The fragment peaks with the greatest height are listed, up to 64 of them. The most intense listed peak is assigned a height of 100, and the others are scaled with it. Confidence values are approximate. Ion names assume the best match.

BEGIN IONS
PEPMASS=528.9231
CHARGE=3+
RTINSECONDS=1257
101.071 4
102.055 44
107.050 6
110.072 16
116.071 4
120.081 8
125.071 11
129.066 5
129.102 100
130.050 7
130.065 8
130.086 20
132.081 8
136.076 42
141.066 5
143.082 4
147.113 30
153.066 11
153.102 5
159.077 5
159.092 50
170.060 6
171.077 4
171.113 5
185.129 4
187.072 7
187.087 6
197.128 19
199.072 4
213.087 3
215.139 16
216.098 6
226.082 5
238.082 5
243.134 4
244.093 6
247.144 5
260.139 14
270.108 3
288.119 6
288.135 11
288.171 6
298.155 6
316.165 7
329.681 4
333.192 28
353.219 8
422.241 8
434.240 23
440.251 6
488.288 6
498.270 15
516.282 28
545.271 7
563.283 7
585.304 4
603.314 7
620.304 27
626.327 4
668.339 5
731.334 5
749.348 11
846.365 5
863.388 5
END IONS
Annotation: 102.055 is a1, 129.102 is y1-H2O, 130.086 is y1-NH3, 136.076 is immonium Y, 147.113 is y1, 159.077 is internal-EG-CO, 159.092 is immonium W, 187.072 is internal-EG, 215.139 is a2, 216.098 is internal-TN, 226.082 is internal-NE-H2O, 243.134 is b2, 244.093 is internal-NE, 260.139 is internal-TW-CO, 270.108 is internal-GET-H2O, 288.119 is internal-GET, 288.135 is internal-TW, 316.165 is y2-NH3, 333.192 is y2, 353.219 is b3-H2O, 434.240 is y3, 516.282 is b4-H2O, 545.271 is y4-H2O, 563.283 is y4, 603.314 is b5-H2O, 620.304 is y5, 731.334 is y6-H2O, 749.348 is y6, 846.365 is y7-NH3, 863.388 is y7
Rank 1: ELKYSTNEGETWK
Match probability: 99%
Formula: C70H105N17O25
Monoisotopic mass: 1583.7468 Da
Precursor mass error: +0.5 ppm
Backbone bonds with an ion: 8 of 12
Source protein: Sortilin-related receptor (SORL1, Q92673)
Protein positions: 560-572

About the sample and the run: The sample derives from Homo sapiens. Recorded for this sample: strain: EBV-transformed B-lymphoblastoid cell line; material: cells; medium: RPMI with 10% fetal calf serum; extract: HLA-DQ bound peptides, anti-DQ affinity purification and acid elution; method: nano-LC C18, Q Exactive data-dependent acquisition, positive mode. Frag. method: HCD.